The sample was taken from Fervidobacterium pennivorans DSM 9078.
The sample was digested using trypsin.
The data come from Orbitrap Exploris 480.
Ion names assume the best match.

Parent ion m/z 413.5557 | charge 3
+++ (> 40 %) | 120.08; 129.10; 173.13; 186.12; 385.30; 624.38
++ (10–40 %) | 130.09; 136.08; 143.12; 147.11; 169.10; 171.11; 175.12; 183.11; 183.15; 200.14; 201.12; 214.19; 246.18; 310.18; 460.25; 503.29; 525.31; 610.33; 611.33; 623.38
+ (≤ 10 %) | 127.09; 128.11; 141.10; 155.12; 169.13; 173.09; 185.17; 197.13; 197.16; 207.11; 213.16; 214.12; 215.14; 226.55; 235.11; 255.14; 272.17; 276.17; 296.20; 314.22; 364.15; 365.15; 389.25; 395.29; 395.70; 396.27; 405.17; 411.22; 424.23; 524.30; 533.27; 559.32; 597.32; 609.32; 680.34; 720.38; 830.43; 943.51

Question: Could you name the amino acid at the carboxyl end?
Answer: Arginine, symbol R.

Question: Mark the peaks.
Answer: Imm-F = 120.08, y4 = 460.25, y1 = 175.12, b4 = 533.27, y2 = 272.17, y5 = 559.32, y2-NH3 = 255.14, b2 = 276.17, b5 = 680.34

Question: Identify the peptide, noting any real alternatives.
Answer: {"KFQEFVSTPR": 0.99}

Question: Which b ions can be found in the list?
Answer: b2, b4 and b5.

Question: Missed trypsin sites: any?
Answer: The sequence shows 1: after K1.

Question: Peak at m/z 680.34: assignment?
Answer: m/z 680.34 = b5; the first 5 residues (KFQEF), charge 1+.